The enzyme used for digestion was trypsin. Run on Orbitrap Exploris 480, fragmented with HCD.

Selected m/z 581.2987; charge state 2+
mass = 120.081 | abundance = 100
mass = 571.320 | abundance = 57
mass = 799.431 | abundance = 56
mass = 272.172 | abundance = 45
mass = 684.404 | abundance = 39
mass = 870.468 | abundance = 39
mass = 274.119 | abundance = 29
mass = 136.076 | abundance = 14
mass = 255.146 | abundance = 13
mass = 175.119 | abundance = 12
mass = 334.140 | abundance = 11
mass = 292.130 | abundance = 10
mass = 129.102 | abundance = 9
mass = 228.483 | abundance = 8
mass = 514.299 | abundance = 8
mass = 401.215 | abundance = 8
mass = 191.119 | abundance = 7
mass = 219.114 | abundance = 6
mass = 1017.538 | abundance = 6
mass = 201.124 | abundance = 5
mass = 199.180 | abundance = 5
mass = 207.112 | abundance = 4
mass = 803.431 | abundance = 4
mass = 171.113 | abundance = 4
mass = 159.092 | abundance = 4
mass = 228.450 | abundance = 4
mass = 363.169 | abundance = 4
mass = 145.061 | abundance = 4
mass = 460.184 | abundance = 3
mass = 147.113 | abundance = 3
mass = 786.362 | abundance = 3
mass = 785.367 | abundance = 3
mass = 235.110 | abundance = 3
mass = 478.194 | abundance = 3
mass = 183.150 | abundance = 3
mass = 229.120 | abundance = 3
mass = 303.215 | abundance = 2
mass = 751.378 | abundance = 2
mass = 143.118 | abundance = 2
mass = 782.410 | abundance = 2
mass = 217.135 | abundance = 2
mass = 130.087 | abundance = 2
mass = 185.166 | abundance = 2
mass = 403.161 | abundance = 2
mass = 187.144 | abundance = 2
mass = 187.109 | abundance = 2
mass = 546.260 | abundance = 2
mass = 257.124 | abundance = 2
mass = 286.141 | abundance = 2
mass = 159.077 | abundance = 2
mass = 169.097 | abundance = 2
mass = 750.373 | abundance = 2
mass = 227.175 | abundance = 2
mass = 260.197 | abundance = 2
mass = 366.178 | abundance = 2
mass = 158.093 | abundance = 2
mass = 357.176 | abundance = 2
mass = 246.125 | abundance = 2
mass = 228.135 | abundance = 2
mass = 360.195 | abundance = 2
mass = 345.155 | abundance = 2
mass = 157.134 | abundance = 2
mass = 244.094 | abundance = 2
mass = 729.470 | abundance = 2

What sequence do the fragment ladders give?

In neutral form, the 2+ precursor at m/z 581.2987 has a mass of 1160.583 Da.

The y ladder begins at 19.018 (water plus a proton) and is read from the C-terminus:
y1 175.119: +156.101 = R
y2 272.172: +97.053 = P
y3 401.215: +129.043 = E
y4 514.299: +113.084 = L/I
y5 571.320: +57.021 = G
y6 684.404: +113.084 = L/I
y7 799.431: +115.027 = D
y8 870.468: +71.037 = A
y9 1017.538: +147.070 = F
Interval from the last y ion to the full peptide (MH+): 144.05 = a gap that fits G + S (order open)

b series (read from the N-terminus; start 1.007, a proton):
b2 145.061: +144.054 = a gap that fits G + S (order open)
b3 292.130: +147.069 = F
b4 363.169: +71.039 = A
b5 478.194: +115.025 = D

These steps get as far as [144.054]FADLGLEPR, leaving the gaps open. Read L as L or I.

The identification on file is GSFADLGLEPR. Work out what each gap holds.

144.054: GS, 144.053 by calculation
Its calculated mass is 1160.583 Da, and the precursor gives 1160.583.

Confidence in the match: high
Assigned peaks:
m/z 120.081: immonium F
m/z 143.118: internal-LG-CO
m/z 145.061: b2
m/z 158.093: y1-NH3
m/z 171.113: internal-LG
m/z 175.119: y1
m/z 191.119: internal-FA-CO
m/z 201.124: internal-DL-CO
m/z 207.112: internal-SF-CO
m/z 219.114: internal-FA
m/z 229.120: internal-DL
m/z 235.110: internal-SF
m/z 255.146: y2-NH3
m/z 272.172: y2
m/z 274.119: b3-H2O
m/z 286.141: internal-DLG
m/z 292.130: b3
m/z 334.140: internal-FAD
m/z 345.155: b4-H2O
m/z 357.176: internal-ADLG
m/z 363.169: b4
m/z 401.215: y3
m/z 460.184: b5-H2O
m/z 478.194: b5
m/z 514.299: y4
m/z 571.320: y5
m/z 684.404: y6
m/z 782.410: y7-NH3
m/z 799.431: y7
m/z 870.468: y8
m/z 1017.538: y9